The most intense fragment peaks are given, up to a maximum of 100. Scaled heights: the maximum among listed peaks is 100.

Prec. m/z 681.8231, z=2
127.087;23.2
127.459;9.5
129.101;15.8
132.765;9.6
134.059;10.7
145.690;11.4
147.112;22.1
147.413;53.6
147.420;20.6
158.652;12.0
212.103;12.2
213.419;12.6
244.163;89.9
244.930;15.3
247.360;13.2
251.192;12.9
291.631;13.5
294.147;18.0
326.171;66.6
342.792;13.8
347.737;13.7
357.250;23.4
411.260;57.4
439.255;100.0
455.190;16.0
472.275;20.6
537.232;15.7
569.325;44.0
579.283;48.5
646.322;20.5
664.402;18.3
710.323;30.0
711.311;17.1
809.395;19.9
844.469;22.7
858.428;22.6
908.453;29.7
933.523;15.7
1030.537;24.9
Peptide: GPNGEVVMGEVM[Oxidation]K, probability 99%
Mods: oxidation on M12
Precursor error: -0.2 ppm
Explained intensity: 26%
Observed mass: 1361.632 Da
Order taken from the database: G1-E5, G9-V11
Fragment matches:
a2 127.09
y1-18 129.10
y1 147.11
y2 294.15
b5 455.19
b6-17 537.23
y5 579.28
y6-64 646.32
y6 710.32
y7 809.40
y8 908.45

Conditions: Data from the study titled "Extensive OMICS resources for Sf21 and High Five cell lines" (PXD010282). Species in the dataset: Spodoptera frugiperda and Trichoplusia ni. Proteolytic enzyme: trypsin. The peak lists were processed by MaxQuant, which moves fragments of known charge to their 1+ m/z.